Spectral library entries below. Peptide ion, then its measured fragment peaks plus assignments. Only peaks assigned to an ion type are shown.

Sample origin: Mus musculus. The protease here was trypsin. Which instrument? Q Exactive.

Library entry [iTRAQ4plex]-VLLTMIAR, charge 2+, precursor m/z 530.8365
104.053 21 Imm-M
112.087 20 Imm-R-NH3
145.108 351 cleaved tag
158.092 56 y1-NH3
175.119 328 y1
185.128 14 internal IA
205.101 19 internal TM-CO
215.139 14 internal LT
216.182 154 a1
217.137 18 internal MI-CO
227.175 20 internal LL
229.129 103 y2-NH3
233.095 56 internal TM
244.177 228 b1
245.132 15 internal MI
246.156 54 y2
310.212 27 internal LLT-H2O
328.169 57 internal LTM-H2O
328.223 66 internal LLT
329.267 17 a2
342.213 62 y3-NH3
346.179 61 internal LTM
357.262 147 b2
359.240 39 y3
417.217 19 internal TMIA
442.351 41 a3
459.263 55 internal LLTM
470.346 103 b3
473.254 25 y4-NH3
490.281 98 y4
521.832 22 precursor-H2O^2
553.383 174 b4-H2O
571.394 110 b4
573.313 15 y5-H2O
574.302 22 y5-NH3
591.328 371 y5
684.424 74 b5-H2O
686.404 15 y6-H2O
687.384 19 y6-NH3
702.436 61 b5
704.413 434 y6
799.487 28 y7-H2O
800.473 21 y7-NH3
815.520 19 b6
817.496 999 y7
Certainty: firm, 99%

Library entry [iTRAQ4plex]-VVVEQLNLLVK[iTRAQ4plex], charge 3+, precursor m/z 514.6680
101.071 104 Imm-Q
102.055 101 Imm-E
145.108 192 cleaved tag
200.139 80 internal LN-CO
201.124 66 internal VE-CO
216.182 56 a1
228.134 129 internal LN
229.118 100 internal VE
244.178 134 b1
291.215 980 y1
341.219 89 internal LNL
343.246 332 b2
390.283 999 y2
442.315 470 b3
503.367 549 y3
571.357 619 b4
616.449 149 y4
671.420 71 a5
699.416 692 b5
730.495 144 y5
812.501 192 b6
926.546 148 b7
Certainty: firm, 99%

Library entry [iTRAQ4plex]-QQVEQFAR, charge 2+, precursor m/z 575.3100
101.071 83 Imm-Q
120.081 293 Imm-F
145.108 932 cleaved tag
158.093 260 y1-NH3
175.119 973 y1
229.130 195 y2-NH3
240.098 188 internal EQ-H2O
245.173 245 a1
246.157 268 y2
258.109 132 internal EQ
273.168 574 b1
339.166 190 internal QVE-H2O
357.176 169 internal QVE
376.198 186 y3-NH3
393.224 143 y3
401.227 485 b2
472.301 94 a3
485.235 93 internal QVEQ
500.296 356 b3
504.255 107 y4-NH3
521.284 541 y4
566.797 512 precursor-NH3^2
612.312 97 b4-NH3
629.339 413 b4
650.327 394 y5
740.371 116 b5-NH3
749.395 555 y6
757.397 401 b5
859.443 280 y7-H2O
860.431 295 y7-NH3
877.454 999 y7
887.440 79 b6-NH3
Certainty: firm, 99%

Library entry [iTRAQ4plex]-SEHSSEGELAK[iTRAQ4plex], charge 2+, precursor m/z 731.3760
110.071 359 Imm-H
145.108 201 cleaved tag
204.146 103 a1
225.098 73 internal HS
232.140 297 b1
249.098 109 internal EH-H2O
267.108 113 internal EH
291.214 999 y1
333.188 146 a2
336.131 164 internal EHS-H2O
354.141 98 internal EHS
361.185 272 b2
362.251 644 y2
441.174 114 internal EHSS
470.248 266 a3
475.336 373 y3
498.244 204 b3
557.280 98 a4
567.263 96 b4-H2O
585.275 118 b4
604.378 119 y4
661.405 318 y5
790.446 127 y6
877.477 242 y7
946.501 79 y8-H2O
964.506 295 y8
969.398 82 b8-H2O
987.418 156 b8
1101.575 107 y9
Certainty: firm, 99%